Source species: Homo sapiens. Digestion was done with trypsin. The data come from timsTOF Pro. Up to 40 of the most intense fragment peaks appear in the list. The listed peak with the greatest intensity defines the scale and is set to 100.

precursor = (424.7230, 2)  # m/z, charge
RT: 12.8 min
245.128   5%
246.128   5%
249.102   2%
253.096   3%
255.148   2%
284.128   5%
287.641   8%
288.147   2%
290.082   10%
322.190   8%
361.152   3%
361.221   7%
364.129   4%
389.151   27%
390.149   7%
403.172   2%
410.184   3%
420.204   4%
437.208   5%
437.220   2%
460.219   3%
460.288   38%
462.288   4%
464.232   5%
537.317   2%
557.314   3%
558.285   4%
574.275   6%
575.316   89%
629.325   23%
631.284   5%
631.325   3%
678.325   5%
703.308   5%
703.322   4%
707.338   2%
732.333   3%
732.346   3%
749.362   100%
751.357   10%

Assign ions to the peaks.
361.221 (y3) | 460.288 (y4) | 575.316 (y5) | 749.362 (y6) | 389.151 (b3) | 245.128 (y2-NH3) | 558.285 (y5-NH3) | 732.333 (y6-NH3) | 246.128 (a2) | 361.152 (a3) | 290.082 (internal-C(+71.04)D)

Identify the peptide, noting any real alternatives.
VC(+71.04)DVVSR
Reliability: secure

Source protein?
Guanine nucleotide-binding protein G(o) subunit alpha (GNAO1, P09471), residues 107 to 113.

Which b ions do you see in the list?
b3.